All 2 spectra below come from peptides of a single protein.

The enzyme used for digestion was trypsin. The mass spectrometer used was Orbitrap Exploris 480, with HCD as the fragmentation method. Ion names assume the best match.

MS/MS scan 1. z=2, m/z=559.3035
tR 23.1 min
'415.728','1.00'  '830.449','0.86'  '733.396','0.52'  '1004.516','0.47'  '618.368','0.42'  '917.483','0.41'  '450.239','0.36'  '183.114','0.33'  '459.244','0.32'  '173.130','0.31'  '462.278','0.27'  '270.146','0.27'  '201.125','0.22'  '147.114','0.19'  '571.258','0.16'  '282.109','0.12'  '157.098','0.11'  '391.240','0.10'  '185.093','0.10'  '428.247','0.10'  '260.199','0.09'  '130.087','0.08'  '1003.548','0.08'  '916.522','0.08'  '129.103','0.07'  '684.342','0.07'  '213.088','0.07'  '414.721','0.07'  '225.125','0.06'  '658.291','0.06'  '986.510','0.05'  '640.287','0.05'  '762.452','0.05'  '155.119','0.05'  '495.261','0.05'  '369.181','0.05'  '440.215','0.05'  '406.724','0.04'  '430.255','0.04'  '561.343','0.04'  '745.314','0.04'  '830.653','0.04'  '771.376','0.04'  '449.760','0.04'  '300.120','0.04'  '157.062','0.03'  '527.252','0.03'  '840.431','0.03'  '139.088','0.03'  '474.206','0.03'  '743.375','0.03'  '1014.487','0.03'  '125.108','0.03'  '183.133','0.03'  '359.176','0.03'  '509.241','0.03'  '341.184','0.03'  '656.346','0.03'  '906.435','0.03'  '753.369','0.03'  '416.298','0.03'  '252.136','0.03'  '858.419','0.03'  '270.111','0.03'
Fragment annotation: 147.114: y1, 260.199: y2, 391.240: y3, 462.278: y4, 561.343: y5, 618.368: y6, 733.396: y7, 830.449: y8, 415.728: y8(2+), 917.483: y9, 459.244: y9(2+), 1004.516: y10, 201.125: b2, 129.103: y1-18, 130.087: y1-17, 406.724: y8-18(2+), 450.239: y9-18(2+), 986.510: y10-18, 183.114: b2-18, 270.146: b3-18, 173.130: a2, 157.098: internal-GV, 185.093: internal-SP, 213.088: internal-PD, 270.111: internal-PDG, 282.109: internal-SPD-18, 300.120: internal-SPD, 359.176: internal-GVAM, 369.181: internal-PDGV, 440.215: internal-PDGVA, 571.258: internal-PDGVAM
Plausible peptides:
* LSSPDGVAMIK (confidence 0.99)

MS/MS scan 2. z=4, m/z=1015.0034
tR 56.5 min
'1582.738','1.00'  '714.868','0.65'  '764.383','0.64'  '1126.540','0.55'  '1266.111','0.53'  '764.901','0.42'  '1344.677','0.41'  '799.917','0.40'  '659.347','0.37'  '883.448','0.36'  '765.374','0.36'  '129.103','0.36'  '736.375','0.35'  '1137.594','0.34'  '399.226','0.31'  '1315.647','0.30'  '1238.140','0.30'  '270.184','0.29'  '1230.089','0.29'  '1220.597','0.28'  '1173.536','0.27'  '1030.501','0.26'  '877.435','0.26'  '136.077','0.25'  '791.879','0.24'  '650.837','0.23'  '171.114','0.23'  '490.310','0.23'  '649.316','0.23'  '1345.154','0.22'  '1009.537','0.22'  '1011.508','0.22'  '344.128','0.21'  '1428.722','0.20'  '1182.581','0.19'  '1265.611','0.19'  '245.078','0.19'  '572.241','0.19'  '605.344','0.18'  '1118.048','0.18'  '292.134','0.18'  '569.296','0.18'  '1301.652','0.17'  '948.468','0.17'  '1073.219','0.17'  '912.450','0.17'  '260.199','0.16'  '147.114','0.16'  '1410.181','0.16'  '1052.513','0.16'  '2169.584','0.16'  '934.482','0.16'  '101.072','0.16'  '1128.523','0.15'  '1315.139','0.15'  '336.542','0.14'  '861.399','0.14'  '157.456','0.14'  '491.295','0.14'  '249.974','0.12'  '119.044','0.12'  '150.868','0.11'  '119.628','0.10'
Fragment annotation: 147.114: y1, 260.199: y2, 490.310: y4, 605.344: y5, 736.375: y6, 883.448: y7, 1011.508: y8, 1126.540: y9, 1582.738: y13, 791.879: y13(2+), 912.450: y15(2+), 1173.536: y19(2+), 1230.089: y20(2+), 1265.611: y21(2+), 1315.139: y22(2+), 171.114: b2, 270.184: b3, 399.226: b4, 1009.537: b9, 1137.594: b10, 569.296: b10(2+), 650.837: b11(2+), 1428.722: b12, 714.868: b12(2+), 764.383: b13(2+), 799.917: b14(2+), 1238.140: b21(2+), 129.103: y1-18, 245.078: internal-DE, 344.128: internal-PDM, 572.241: internal-PDMID, 101.072: immonium Q, 136.077: immonium Y, 1266.111: y21(2+)+i, 1315.647: y22(2+)+i
Plausible peptides:
* LGVEPERVEQYQVAIDEYDKIPDMIDQFMDMVLK (confidence 0.99)

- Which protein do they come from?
  Heterodisulfide reductase subunit A (C3Y92_17695, A0A4P6HU23, Solidesulfovibrio carbinolicus).

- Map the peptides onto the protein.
  LSSPDGVAMIK (44-54), LGVEPERVEQYQVAIDEYDKIPDMIDQFMDMVLK (721-754).

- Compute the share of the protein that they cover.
  6%, that is 45 of 763 residues.